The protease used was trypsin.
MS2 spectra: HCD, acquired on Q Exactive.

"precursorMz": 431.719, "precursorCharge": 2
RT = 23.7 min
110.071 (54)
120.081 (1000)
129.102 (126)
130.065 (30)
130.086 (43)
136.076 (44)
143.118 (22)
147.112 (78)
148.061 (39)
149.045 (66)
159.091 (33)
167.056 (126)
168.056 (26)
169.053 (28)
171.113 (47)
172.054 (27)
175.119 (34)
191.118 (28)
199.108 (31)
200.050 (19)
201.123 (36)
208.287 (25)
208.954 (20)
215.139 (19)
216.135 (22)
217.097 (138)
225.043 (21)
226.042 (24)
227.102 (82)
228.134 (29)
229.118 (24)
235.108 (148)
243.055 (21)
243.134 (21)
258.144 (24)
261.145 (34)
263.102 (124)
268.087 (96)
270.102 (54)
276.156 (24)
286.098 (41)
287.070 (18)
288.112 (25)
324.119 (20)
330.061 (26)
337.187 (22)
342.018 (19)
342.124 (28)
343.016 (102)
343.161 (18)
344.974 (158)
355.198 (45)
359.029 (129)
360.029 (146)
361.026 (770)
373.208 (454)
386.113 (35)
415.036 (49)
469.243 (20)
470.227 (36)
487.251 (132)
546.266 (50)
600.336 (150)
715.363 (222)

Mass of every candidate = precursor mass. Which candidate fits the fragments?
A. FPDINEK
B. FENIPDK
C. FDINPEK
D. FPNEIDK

Answer C: FDINPEK.

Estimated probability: 99%
What each peak is: 120.081 Imm-F | 373.208 y3 | 715.363 y6 | 600.336 y5 | 235.108 a2 | 487.251 y4 | 129.102 y1-18 | 263.102 b2 | 227.102 int. PE | 147.112 y1 | 355.198 y3-18 | 130.086 y1-17 | 470.227 y4-17 | 201.123 int. DI-28 | 199.108 int. PE-28 | 228.134 int. IN | 258.144 y2-18 | 276.156 y2 | 229.118 int. DI | 469.243 y4-18 | 343.161 int. DIN